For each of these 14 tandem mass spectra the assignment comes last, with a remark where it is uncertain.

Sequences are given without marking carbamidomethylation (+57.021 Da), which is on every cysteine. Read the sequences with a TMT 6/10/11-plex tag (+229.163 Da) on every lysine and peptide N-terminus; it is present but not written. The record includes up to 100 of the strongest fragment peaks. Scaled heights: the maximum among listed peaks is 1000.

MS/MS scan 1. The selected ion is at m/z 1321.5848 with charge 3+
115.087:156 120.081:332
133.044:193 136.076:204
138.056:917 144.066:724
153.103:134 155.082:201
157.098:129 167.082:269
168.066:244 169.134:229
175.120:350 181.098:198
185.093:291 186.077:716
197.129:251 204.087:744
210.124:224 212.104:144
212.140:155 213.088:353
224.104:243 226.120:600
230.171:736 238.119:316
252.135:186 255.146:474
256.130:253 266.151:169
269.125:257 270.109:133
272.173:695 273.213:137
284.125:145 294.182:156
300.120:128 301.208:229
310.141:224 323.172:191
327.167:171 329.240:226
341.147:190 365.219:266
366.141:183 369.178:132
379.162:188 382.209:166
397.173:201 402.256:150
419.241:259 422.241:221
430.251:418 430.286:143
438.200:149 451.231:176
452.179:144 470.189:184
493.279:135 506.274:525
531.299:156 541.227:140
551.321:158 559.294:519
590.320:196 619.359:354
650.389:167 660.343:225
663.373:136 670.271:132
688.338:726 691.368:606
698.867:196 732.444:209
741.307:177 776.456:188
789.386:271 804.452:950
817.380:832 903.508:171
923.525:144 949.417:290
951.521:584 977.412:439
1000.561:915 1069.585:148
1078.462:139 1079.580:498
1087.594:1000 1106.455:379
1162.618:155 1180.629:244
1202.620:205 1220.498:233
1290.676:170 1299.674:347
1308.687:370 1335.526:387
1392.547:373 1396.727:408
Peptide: AEEEECENDGVGGSLLCSYGT[Phospho]PPDSPGNLLSFPR, weak, 50% or AEEEECENDGVGGS[Phospho]LLCSYGTPPDSPGNLLSFPR, very weak, 25% or AEEEECENDGVGGSLLCS[Phospho]YGTPPDSPGNLLSFPR, very weak, 20%
The fragments leave the site open.
What each peak is (first sequence): immonium F (120.08), immonium C(cam) (133.04), immonium Y (136.08), internal PG (155.08), internal GV (157.10), internal SP-H2O (167.08), y1 (175.12), internal SP (185.09), y3++ (210.12), internal PD (213.09), intact tag (230.17), y2-NH3 (255.15), internal PGN (269.13), y2 (272.17), a1 (273.21), internal PDS (300.12), b1 (301.21), internal PPD (310.14), internal PGNL (382.21), internal PPDS (397.17), a2 (402.26), y3 (419.24), b2 (430.25), y4 (506.27), a3 (531.30), b3 (559.29), y5 (619.36), a4 (660.34), b4 (688.34), y13++ (698.87), y6 (732.44), a5 (789.39), b5 (817.38), y8 (903.51), a6 (949.42), b6 (977.41), y9 (1000.56), y10-H2O (1069.59), a7 (1078.46), y10 (1087.59), b7 (1106.46), y11 (1202.62), b8 (1220.50), y12 (1299.67), b9 (1335.53), b10 (1392.55), y13 (1396.73)

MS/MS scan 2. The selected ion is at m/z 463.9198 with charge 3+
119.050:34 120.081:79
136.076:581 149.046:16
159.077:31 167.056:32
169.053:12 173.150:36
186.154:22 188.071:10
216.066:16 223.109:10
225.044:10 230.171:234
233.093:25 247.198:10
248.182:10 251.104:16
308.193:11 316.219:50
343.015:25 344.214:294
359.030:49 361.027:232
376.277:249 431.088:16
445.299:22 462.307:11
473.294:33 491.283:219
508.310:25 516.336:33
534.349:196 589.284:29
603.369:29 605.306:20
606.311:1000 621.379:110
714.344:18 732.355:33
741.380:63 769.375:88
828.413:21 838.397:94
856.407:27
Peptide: NFN[Deamidated]YSASK, very strong, 98%
What each peak is: immonium F (120.08), immonium Y (136.08), internal SA (159.08), internal YS-CO (223.11), intact tag (230.17), internal YS-H2O (233.09), internal YS (251.10), a1 (316.22), b1 (344.21), y1 (376.28), y2-H2O (445.30), b2 (491.28), y3-H2O (516.34), y3 (534.35), b3-NH3 (589.28), y4-H2O (603.37), b3 (606.31), y4 (621.38), a4 (741.38), b4 (769.38), a5 (828.41), b5-H2O (838.40), b5 (856.41)

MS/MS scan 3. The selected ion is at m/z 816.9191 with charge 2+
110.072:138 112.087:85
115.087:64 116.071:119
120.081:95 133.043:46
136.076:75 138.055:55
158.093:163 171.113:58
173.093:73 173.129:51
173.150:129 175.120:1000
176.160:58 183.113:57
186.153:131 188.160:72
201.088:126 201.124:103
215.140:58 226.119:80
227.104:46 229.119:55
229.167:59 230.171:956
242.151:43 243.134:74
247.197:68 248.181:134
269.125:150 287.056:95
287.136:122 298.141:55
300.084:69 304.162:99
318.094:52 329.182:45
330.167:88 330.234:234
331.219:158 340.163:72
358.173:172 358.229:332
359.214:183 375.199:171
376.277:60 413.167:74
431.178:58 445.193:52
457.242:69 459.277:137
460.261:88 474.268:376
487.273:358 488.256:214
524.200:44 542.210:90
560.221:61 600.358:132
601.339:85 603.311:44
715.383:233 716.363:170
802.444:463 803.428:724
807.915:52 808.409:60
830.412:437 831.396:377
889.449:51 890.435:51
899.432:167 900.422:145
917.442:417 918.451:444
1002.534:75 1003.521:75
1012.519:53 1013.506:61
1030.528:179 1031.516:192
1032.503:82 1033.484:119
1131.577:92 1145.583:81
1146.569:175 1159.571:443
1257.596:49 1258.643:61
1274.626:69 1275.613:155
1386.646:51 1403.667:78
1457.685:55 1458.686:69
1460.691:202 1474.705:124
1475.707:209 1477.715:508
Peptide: QELN[Deamidated]DSLQ[Deamidated]VAER, very strong, 99%
What each peak is: immonium R-NH3 (112.09), y1-NH3 (158.09), internal VA (171.11), internal AE-CO (173.09), internal SL-CO (173.13), y1 (175.12), internal SL-H2O (183.11), internal AE (201.09), internal SL (201.12), internal EL-CO (215.14), internal LN[Deamidated] (229.12), intact tag (230.17), internal EL (243.13), y2-NH3 (287.14), internal N[Deamidated]DS-H2O (300.08), y2 (304.16), internal N[Deamidated]DS (318.09), internal SLQ[Deamidated] (330.17), a1 (330.23), y3-NH3 (358.17), b1 (358.23), y3 (375.20), internal LN[Deamidated]DS (431.18), internal DSLQ[Deamidated] (445.19), y4-NH3 (457.24), a2 (459.28), y4 (474.27), b2 (487.27), b3 (600.36), y5 (603.31), b4 (715.38), y7 (803.43), prec-H2O++ (807.92), prec-NH3++ (808.41), b5 (830.41), a6 (889.45), b6-H2O (899.43), b6-NH3 (900.42), b6 (917.44), y8 (918.45), a7 (1002.53), a7 iso1 (1003.52), b7-H2O (1012.52), b7-NH3 (1013.51), b7 (1030.53), b7 iso1 (1031.52), b7 iso2 (1032.50), y9 (1033.48), a8 (1131.58), y10 (1146.57), b8 (1159.57), y11-H2O (1257.60), b9 (1258.64), y11 (1275.61)

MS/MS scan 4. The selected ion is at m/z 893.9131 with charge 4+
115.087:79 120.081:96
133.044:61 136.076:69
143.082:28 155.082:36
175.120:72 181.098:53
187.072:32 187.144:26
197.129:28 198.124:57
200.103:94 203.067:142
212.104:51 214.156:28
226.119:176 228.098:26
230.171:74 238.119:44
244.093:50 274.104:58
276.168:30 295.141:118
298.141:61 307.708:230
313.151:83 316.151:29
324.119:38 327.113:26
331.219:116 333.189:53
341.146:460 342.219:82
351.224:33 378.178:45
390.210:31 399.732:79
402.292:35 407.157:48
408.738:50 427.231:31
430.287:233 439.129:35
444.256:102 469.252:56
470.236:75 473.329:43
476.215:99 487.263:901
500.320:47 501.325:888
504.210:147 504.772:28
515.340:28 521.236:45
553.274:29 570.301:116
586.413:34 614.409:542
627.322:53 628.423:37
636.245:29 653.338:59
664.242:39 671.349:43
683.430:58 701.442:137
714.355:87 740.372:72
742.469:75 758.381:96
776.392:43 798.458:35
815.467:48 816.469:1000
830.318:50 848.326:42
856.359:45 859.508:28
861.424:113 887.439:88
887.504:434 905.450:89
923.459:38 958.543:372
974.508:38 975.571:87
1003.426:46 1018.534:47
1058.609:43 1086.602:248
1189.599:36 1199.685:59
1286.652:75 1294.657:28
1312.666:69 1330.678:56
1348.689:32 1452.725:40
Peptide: TVAISDAAQLPQDYCTT[Phospho]PGGTLFSTT[Phospho]PGGTR, moderate, 65% or TVAISDAAQLPQDYCT[Phospho]TPGGTLFSTT[Phospho]PGGTR, very weak, 15% or TVAISDAAQLPQDY[Phospho]CTTPGGTLFSTT[Phospho]PGGTR, very weak, 10%
The fragments leave the site open.
What each peak is (first sequence): internal AA-CO (115.09), immonium F (120.08), immonium C(cam) (133.04), immonium Y (136.08), internal AA (143.08), internal PG (155.08), y1 (175.12), internal DA (187.07), internal PQ-CO (198.12), internal AQ (200.10), internal SD (203.07), internal PGG (212.10), internal PQ (226.12), intact tag (230.17), internal QD (244.09), internal SDA (274.10), y2 (276.17), internal ISD-H2O (298.14), internal PGGT (313.15), internal ISD (316.15), b1 (331.22), y3 (333.19), internal PQD (341.15), y4 (390.21), a2 (402.29), internal QDY (407.16), b2 (430.29), internal DYC (439.13), y5-H2O (469.25), y5-NH3 (470.24), a3 (473.33), y5 (487.26), b3 (501.33), internal PQDY (504.21), y6-H3PO4 (570.30), a4 (586.41), b4 (614.41), internal PQDYC (664.24), y7-H3PO4 (671.35), b5-H2O (683.43), b5 (701.44), y8-H3PO4 (758.38), b6-H2O (798.46), b6 (816.47), y8 (856.36), a7 (859.51), b7 (887.50), y9-H3PO4 (905.45), b8 (958.54), y9 (1003.43), y10-H3PO4 (1018.53), a9 (1058.61), b9 (1086.60), b10 (1199.69), y14-H3PO4 (1330.68)

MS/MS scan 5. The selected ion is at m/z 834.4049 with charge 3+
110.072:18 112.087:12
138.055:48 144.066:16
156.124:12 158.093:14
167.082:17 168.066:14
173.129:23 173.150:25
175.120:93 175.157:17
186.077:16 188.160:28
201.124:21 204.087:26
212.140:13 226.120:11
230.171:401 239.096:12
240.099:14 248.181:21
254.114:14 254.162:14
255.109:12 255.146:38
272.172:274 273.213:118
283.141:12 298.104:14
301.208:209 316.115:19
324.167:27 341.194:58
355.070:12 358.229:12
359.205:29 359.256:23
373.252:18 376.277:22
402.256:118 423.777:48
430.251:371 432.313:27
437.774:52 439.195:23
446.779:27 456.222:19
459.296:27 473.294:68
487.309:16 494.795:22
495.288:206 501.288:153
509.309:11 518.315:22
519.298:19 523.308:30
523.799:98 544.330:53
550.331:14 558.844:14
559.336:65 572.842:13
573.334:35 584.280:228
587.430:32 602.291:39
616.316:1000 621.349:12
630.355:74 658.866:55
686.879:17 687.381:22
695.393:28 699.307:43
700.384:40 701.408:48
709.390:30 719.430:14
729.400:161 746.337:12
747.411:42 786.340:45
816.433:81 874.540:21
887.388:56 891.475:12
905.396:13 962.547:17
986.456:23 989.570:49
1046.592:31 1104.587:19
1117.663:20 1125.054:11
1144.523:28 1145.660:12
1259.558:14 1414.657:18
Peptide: not identified

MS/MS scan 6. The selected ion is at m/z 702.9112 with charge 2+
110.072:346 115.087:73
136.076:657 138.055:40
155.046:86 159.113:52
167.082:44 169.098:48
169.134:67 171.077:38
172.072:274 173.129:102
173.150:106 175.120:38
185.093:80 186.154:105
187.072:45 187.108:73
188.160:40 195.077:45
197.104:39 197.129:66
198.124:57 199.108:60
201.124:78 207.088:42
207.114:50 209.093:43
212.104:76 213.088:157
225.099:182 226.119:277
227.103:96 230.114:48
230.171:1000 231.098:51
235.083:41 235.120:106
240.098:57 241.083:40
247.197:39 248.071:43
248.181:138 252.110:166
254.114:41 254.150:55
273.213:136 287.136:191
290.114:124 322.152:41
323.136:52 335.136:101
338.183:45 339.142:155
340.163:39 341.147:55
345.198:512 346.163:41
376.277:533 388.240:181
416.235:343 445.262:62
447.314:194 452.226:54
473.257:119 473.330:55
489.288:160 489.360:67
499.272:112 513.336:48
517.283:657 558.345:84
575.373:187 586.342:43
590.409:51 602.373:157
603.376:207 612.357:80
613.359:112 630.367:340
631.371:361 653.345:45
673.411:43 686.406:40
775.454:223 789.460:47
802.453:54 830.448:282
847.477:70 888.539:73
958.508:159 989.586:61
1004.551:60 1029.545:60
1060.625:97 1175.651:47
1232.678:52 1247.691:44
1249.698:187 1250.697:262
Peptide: N[Deamidated]ATLAEQAK, very strong, 99%
What each peak is: intact tag (230.17), b1 (345.20), y1 (376.28), b2 (416.24), y2 (447.31), a3 (489.29), b3-H2O (499.27), b3 (517.28), y3-NH3 (558.35), y3 (575.37), a4 (602.37), b4-H2O (612.36), b4 (630.37), y4-H2O (686.41), y5 (775.45), a6 (802.45), b6 (830.45), y6 (888.54), b7 (958.51), y7 (989.59), b8 (1029.55), y8 (1060.63)

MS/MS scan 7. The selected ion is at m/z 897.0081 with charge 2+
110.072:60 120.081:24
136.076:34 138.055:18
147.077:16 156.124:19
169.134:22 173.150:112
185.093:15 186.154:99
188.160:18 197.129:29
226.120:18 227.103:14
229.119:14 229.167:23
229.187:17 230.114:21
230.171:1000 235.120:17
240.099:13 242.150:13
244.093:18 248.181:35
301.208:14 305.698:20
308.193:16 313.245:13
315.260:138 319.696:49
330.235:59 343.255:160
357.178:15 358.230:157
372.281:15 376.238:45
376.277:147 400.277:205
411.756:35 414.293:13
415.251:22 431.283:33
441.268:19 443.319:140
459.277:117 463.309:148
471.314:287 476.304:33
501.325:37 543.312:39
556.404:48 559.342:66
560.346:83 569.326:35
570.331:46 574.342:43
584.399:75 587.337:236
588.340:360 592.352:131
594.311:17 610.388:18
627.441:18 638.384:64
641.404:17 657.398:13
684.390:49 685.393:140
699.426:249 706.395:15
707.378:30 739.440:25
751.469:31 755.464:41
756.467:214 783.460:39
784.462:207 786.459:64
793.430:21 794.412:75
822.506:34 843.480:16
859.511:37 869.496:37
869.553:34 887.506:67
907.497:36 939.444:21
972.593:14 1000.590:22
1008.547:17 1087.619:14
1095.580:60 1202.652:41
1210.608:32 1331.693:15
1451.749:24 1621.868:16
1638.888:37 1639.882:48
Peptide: LGAIN[Deamidated]STLSNESK, very strong, 98%
What each peak is: intact tag (230.17), internal GAI (242.15), a1 (315.26), b1 (343.26), internal GAIN[Deamidated] (357.18), a2 (372.28), y1 (376.28), b2 (400.28), a3 (443.32), y2 (463.31), b3 (471.31), a4 (556.40), y3-H2O (574.34), b4 (584.40), y3 (592.35), b5 (699.43), y4 (706.40), b6 (786.46), y5 (793.43), a7 (859.51), b7-H2O (869.50), b7 (887.51), a8 (972.59), b8 (1000.59), b9 (1087.62)

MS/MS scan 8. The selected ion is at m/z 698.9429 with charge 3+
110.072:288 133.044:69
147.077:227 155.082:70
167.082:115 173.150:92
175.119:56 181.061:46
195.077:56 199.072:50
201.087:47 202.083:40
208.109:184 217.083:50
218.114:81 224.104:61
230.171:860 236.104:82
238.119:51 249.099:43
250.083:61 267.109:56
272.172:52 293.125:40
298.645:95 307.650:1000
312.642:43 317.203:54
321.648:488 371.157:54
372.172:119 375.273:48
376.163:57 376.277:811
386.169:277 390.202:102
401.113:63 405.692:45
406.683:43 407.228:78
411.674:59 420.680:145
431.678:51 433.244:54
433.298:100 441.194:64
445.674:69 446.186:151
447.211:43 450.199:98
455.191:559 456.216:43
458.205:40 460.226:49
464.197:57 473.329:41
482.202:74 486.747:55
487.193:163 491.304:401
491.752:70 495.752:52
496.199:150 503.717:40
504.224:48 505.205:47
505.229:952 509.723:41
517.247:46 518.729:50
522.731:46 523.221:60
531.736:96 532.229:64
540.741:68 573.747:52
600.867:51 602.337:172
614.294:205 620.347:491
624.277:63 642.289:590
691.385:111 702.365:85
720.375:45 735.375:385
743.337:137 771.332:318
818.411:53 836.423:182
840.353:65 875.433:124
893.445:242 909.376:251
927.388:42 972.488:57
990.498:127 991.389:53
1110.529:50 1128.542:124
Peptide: CDHES[Phospho]S[Phospho]PGTDEDK, very strong, 98%
What each peak is: immonium H (110.07), immonium C(cam) (133.04), internal PG (155.08), internal TD-H2O (199.07), internal TD (217.08), intact tag (230.17), internal HE-H2O (249.10), internal HE (267.11), b3-H2O++ (312.64), b3++ (321.65), internal PGTD (371.16), y1 (376.28), b4++ (386.17), b1 (390.20), b5-H3PO4++ (420.68), y7-H2O++ (486.75), y2 (491.30), y7++ (495.75), b2 (505.23), y3-H2O (602.34), a3 (614.29), y3 (620.35), b3-H2O (624.28), b3 (642.29), y4 (735.38), a4 (743.34), b4 (771.33), y5-H2O (818.41), y5 (836.42), b5-H3PO4 (840.35), y6-H2O (875.43), y6 (893.45), y7-H2O (972.49), y7 (990.50)

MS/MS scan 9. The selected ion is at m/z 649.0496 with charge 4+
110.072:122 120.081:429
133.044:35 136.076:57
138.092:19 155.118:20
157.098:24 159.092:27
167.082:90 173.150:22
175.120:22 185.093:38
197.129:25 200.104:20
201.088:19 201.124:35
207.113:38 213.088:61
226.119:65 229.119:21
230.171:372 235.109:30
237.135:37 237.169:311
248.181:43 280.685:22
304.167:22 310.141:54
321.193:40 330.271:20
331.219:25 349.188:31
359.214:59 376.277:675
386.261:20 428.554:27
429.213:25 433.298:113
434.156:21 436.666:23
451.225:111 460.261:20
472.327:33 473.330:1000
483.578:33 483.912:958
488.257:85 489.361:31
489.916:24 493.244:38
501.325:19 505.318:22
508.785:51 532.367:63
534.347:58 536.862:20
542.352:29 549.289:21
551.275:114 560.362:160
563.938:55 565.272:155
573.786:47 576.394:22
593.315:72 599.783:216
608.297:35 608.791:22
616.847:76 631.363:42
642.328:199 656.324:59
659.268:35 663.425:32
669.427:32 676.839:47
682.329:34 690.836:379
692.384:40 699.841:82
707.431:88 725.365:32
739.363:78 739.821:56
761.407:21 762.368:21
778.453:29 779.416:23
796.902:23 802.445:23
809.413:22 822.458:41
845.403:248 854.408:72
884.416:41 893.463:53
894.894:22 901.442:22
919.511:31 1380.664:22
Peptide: unknown

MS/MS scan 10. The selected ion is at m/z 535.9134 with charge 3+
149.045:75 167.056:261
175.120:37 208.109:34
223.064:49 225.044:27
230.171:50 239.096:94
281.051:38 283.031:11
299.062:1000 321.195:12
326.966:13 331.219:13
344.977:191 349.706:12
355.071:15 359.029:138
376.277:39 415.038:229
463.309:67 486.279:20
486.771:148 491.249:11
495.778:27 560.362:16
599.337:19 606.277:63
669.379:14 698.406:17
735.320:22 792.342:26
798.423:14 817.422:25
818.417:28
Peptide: unknown

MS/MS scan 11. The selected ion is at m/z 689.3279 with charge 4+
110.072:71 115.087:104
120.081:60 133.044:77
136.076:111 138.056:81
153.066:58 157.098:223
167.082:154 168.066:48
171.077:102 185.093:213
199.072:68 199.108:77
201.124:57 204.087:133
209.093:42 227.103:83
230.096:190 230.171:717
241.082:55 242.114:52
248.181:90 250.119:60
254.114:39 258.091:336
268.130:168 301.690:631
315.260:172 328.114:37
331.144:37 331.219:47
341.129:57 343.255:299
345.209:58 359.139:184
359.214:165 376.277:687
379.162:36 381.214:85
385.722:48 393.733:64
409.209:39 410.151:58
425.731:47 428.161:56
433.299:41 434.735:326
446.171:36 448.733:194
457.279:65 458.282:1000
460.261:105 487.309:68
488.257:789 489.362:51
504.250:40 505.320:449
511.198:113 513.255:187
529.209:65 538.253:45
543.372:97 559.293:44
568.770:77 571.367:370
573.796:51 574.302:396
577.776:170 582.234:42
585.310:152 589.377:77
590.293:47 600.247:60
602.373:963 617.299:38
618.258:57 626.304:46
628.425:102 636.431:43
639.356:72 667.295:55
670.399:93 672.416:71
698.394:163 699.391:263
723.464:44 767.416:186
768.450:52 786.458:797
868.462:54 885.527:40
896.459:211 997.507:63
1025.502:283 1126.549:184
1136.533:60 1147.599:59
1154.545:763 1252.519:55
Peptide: EEPLS[Phospho]EEEPCTSTAVPSPEK, very strong, 99%
What each peak is: immonium C(cam) (133.04), internal PS-CO (157.10), internal PS-H2O (167.08), internal PS (185.09), internal EP-CO (199.11), internal EP-H2O (209.09), internal EP (227.10), internal PC-CO (230.10), intact tag (230.17), internal PC (258.09), y3++ (301.69), a1 (331.22), internal PCT-H2O (341.13), y4++ (345.21), internal PCT (359.14), b1 (359.21), y1 (376.28), internal VPSP (381.21), y5++ (393.73), internal PCTS (446.17), a2 (460.26), y2-H2O (487.31), b2 (488.26), y2 (505.32), b3 (585.31), y3 (602.37), internal PCTSTA (618.26), a4 (670.40), b4 (698.39), b5-H3PO4 (767.42), y5-H2O (768.45), y5 (786.46), y6 (885.53), b6-H3PO4 (896.46), b7-H3PO4 (1025.50), b8-H3PO4 (1154.55), b8 (1252.52)

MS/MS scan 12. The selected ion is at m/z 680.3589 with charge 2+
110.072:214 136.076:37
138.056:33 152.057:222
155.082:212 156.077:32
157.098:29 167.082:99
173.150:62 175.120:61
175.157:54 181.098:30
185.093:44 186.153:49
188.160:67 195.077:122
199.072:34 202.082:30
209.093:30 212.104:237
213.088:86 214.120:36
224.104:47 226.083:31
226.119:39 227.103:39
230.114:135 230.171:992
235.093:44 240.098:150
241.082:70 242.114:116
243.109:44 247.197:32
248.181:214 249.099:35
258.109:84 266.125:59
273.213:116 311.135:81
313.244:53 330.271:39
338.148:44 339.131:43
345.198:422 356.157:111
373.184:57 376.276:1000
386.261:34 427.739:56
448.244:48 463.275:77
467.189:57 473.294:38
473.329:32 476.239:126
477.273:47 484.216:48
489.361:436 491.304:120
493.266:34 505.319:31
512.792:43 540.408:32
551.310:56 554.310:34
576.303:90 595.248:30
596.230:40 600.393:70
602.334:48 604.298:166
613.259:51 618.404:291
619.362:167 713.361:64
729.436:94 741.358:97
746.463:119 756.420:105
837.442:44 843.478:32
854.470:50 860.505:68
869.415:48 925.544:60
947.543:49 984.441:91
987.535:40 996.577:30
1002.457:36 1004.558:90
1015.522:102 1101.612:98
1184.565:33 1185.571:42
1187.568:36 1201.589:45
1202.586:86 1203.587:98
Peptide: N[Deamidated]MQHQN[Deamidated]K, very strong, 99%
What each peak is: immonium H (110.07), intact tag (230.17), b1 (345.20), y1 (376.28), a2 (448.24), y2-H2O (473.29), b2 (476.24), b6-NH3++ (484.22), y2 (491.30), a3 (576.30), y3-NH3 (602.33), b3 (604.30), y3 (619.36), a4 (713.36), b4 (741.36), y4 (756.42), b5 (869.42), b6 (984.44), y6 (1015.52)

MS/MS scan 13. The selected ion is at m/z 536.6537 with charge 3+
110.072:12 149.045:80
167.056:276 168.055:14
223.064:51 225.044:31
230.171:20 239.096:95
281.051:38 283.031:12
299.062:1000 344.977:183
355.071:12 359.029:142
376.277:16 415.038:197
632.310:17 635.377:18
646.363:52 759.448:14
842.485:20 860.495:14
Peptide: unassigned

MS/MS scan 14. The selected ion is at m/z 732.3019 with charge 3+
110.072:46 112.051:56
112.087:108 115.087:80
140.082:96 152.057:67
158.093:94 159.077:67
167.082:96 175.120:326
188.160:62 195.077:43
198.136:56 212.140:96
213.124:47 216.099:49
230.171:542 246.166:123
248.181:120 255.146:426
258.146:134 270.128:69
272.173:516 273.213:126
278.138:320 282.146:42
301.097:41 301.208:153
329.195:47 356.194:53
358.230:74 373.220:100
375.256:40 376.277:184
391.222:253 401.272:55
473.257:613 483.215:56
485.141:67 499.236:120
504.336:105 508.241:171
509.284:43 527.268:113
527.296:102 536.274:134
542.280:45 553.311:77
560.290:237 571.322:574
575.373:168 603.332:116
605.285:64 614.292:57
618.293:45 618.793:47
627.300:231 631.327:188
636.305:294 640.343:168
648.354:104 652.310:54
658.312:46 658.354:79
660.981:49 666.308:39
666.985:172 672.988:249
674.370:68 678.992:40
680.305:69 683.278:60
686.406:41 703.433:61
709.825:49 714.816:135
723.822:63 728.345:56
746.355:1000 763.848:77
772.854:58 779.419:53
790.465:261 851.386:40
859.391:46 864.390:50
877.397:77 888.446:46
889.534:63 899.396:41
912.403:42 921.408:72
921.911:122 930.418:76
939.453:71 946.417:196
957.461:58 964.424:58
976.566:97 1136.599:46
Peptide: AGDSADMS[Phospho]PCRS[Phospho]PTTPR, very strong, 98%
What each peak is: immonium R-NH3 (112.09), y1-NH3 (158.09), internal SA (159.08), y1 (175.12), intact tag (230.17), y2-NH3 (255.15), y2 (272.17), a1 (273.21), b1 (301.21), y3-NH3 (356.19), b2 (358.23), y3 (373.22), b3 (473.26), y9-H3PO4++ (527.27), b4-H2O (542.28), y5-H2O (553.31), b4 (560.29), y5 (571.32), a5 (603.33), b5 (631.33), y6-H3PO4 (640.34), b11-H3PO4++ (680.31), b6-H2O (728.35), b6 (746.36), b7-H2O (859.39), b7 (877.40), b8-H3PO4 (946.42)

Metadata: The origin of the sample is Mus musculus. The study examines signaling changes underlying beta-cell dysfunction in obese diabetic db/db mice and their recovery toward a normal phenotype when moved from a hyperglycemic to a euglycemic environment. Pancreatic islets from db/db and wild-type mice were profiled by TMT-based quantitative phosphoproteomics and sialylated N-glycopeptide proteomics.